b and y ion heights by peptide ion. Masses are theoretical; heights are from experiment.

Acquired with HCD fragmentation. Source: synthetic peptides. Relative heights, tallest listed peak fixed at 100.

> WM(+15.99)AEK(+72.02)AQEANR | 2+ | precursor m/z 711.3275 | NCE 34
175.119 40 y1
334.122 22 b2
360.199 15 y3
405.159 6 b3
489.242 13 y4
509.252 8 y8++
617.300 18 y5
688.337 35 y6
888.453 45 y7
1017.496 51 y8
1088.533 100 y9
1235.568 8 y10

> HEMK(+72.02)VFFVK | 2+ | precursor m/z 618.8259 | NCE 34
147.113 99 y1
246.181 25 y2
267.109 41 b2
393.250 14 y3
540.318 30 y4
598.265 28 b4
697.334 78 b5
844.402 67 b6
970.543 32 y7
991.471 100 b7
1099.586 33 y8

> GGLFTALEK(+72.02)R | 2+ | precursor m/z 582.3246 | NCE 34
175.119 22 y1
228.134 34 b3
375.203 4 b4
375.235 27 y2
476.250 3 b5
504.278 26 y3
617.362 41 y4
688.399 72 y5
789.446 100 y6
936.515 44 y7

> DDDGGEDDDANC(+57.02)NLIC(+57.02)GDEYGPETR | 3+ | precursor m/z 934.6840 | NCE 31
175.119 73 y1
231.061 4 b2
276.167 63 y2
405.209 2 y3
426.198 24 y7++
460.131 11 b5
502.262 25 y4
512.223 6 y9++
559.283 100 y5
589.174 3 b6
704.201 2 b7
705.322 2 y12++
722.347 35 y6
762.343 4 y13++
819.228 2 b8
842.359 6 y14++
851.389 17 y7
934.254 9 b9
992.412 13 y17++
1005.292 2 b10
1023.438 71 y9
1119.334 2 b11
1183.468 95 y10
1279.365 7 b12
1296.552 26 y11
1393.408 6 b13
1409.637 6 y12
1506.492 11 b14

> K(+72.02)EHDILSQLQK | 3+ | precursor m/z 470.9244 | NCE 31
147.113 44 y1
275.171 35 y2
291.630 28 b4++
302.177 15 y5++
330.166 6 b2
348.172 16 b5++
388.255 24 y3
404.714 3 b6++
448.230 3 b7++
467.225 22 b3
512.259 2 b8++
516.314 11 y4
541.304 4 y9++
582.252 100 b4
603.346 98 y5
695.336 88 b5
716.430 65 y6
808.420 18 b6
829.514 3 y7
895.452 1 b7
1023.511 4 b8

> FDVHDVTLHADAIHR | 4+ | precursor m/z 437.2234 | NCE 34
156.593 5 y2++
175.119 68 y1
213.135 3 y3++
248.653 5 y4++
250.119 2 b4++
263.103 14 b2
273.812 4 y7+++
306.167 2 y5++
307.632 6 b5++
312.178 39 y2
341.685 7 y6++
410.215 63 y7++
425.262 12 y3
462.241 33 y12+++
466.757 6 y8++
496.299 55 y4
499.230 3 b4
517.281 12 y9++
533.606 7 y14+++
566.815 5 y10++
611.326 58 y5
614.257 10 b5
624.328 16 y11++
625.794 7 b11++
682.363 100 y6
692.858 8 y12++
713.325 4 b6
814.373 3 b7
819.422 36 y7
927.457 2 b8
932.506 8 y8
1033.554 6 y9
1132.622 5 y10

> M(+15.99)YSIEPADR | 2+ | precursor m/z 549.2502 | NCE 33
175.119 75 y1
311.106 29 b2
361.183 6 y3
398.138 12 b3
458.236 71 y4
511.222 5 b4
587.278 31 y5
700.362 32 y6
787.394 100 y7
923.382 6 b8
950.458 19 y8

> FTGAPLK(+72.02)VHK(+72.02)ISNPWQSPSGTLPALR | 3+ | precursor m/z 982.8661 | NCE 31
175.119 10 y1
249.123 27 b2
288.203 8 y2
306.145 28 b3
359.240 2 y3
377.182 15 b4
456.293 60 y4
512.285 3 b9++
569.377 10 y5
587.319 1 b6
670.425 3 y6
705.380 5 y13++
727.446 20 y7
769.422 59 b13++
787.435 6 b7
814.478 14 y8
817.949 4 b14++
862.460 3 y16++
886.503 7 b8
911.531 80 y9
998.563 100 y10
1018.534 6 b17++
1023.562 7 b9
1031.047 4 y18++
1126.621 37 y11
1180.640 1 y20++
1223.678 7 b10
1237.182 1 y21++
1285.708 9 y22++
1294.679 1 b23++
1312.701 9 y12
1336.762 13 b11
1349.737 1 y24++
1409.754 18 y13
1423.794 2 b12
1523.797 2 y14
1537.837 15 b13
1610.828 3 y15
1634.890 1 b14
1723.913 1 y16
1820.969 1 b15